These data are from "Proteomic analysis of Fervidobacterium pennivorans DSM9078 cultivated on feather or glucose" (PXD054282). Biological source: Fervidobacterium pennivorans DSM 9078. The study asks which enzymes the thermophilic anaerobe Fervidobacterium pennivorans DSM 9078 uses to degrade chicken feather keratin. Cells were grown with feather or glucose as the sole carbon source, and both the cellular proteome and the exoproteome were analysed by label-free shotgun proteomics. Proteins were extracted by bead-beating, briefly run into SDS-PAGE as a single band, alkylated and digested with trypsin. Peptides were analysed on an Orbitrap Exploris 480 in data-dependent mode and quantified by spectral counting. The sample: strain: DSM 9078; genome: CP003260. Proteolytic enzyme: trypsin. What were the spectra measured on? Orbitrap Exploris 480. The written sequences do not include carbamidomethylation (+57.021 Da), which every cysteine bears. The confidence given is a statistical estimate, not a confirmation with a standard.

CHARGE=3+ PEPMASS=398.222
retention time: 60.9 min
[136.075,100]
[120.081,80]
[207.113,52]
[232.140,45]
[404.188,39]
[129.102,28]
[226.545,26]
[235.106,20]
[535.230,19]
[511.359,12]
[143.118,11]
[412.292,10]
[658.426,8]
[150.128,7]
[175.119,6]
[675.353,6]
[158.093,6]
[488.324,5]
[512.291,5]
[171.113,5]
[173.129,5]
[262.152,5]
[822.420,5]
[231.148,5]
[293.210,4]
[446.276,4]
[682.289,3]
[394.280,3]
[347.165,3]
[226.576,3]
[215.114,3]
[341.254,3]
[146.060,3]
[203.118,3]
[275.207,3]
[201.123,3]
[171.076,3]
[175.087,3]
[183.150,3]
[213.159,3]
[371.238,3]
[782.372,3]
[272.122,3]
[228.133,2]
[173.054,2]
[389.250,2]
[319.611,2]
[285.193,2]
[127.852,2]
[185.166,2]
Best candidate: GIKLVFMGDGR, 0.99
Mods: none
Bonds covered: 8 of 10
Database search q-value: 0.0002
Source protein: Ornithine carbamoyltransferase (argF, H9UC34)
Protein positions: 155-165
Precursor neutral mass: 1191.644 Da
Peak identities:
[136.075,100] ?
[120.081,80] imm F
[207.113,52] ?
[232.140,45] y2
[404.188,39] y4
[129.102,28] ?
[226.545,26] ?
[235.106,20] ?
[535.230,19] y5
[511.359,12] b5
[143.118,11] a2
[412.292,10] b4
[658.426,8] b6
[150.128,7] ?
[175.119,6] y1
[675.353,6] ?
[158.093,6] y1-NH3
[488.324,5] internal KLVF
[512.291,5] ?
[171.113,5] b2
[173.129,5] ?
[262.152,5] ?
[822.420,5] ?
[231.148,5] ?
[293.210,4] ?
[446.276,4] ?
[682.289,3] y6
[394.280,3] b4-H2O
[347.165,3] y3
[226.576,3] ?
[215.114,3] y2-NH3
[341.254,3] internal KLV
[146.060,3] ?
[203.118,3] ?
[275.207,3] ?
[201.123,3] ?
[171.076,3] ?
[175.087,3] ?
[183.150,3] ?
[213.159,3] internal LV
[371.238,3] ?
[782.372,3] ?
[272.122,3] ?
[228.133,2] ?
[173.054,2] internal GD
[389.250,2] ?
[319.611,2] ?
[285.193,2] ?
[127.852,2] ?
[185.166,2] internal LV-CO